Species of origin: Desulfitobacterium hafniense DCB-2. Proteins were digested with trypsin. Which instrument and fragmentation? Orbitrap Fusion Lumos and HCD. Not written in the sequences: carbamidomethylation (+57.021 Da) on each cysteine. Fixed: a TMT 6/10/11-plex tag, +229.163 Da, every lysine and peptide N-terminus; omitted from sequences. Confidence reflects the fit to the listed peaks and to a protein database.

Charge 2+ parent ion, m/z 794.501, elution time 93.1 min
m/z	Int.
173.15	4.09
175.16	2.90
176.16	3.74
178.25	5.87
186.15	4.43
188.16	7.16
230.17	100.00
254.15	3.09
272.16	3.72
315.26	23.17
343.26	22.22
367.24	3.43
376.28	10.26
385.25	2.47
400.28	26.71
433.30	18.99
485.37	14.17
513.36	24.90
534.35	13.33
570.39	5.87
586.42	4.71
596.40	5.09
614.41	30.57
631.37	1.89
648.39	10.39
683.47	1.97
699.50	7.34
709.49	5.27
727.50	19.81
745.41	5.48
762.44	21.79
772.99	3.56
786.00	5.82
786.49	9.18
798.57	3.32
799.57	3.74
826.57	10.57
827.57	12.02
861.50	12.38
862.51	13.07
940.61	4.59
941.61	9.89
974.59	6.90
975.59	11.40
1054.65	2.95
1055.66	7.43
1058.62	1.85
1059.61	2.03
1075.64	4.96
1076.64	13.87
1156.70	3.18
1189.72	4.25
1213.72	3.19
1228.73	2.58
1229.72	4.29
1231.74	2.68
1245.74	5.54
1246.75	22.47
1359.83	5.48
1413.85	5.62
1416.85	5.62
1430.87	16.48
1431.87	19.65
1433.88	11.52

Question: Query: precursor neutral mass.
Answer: Neutral mass = 2 × (m/z − 1.00728) = 1586.987 Da.

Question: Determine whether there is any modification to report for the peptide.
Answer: None to report.

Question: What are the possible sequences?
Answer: IGLTLVNNTGK
Confidence in the match: firm

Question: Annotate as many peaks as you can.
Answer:
230.17  whole tag
254.15  int. GLT-H2O
272.16  int. GLT
315.26  a1
343.26  b1
376.28  y1
385.25  int. GLTL
400.28  b2
433.30  y2
485.37  a3
513.36  b3
534.35  y3
586.42  a4
596.40  b4-H2O
614.41  b4
631.37  y4-NH3
648.39  y4
699.50  a5
709.49  b5-H2O
727.50  b5
745.41  y5-NH3
762.44  y5
798.57  a6
826.57  b6
861.50  y6
862.51  y6 13C
940.61  b7
974.59  y7
1054.65  b8
1075.64  y8
1228.73  y10-NH3
1245.74  y10

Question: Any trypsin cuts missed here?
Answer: It has none.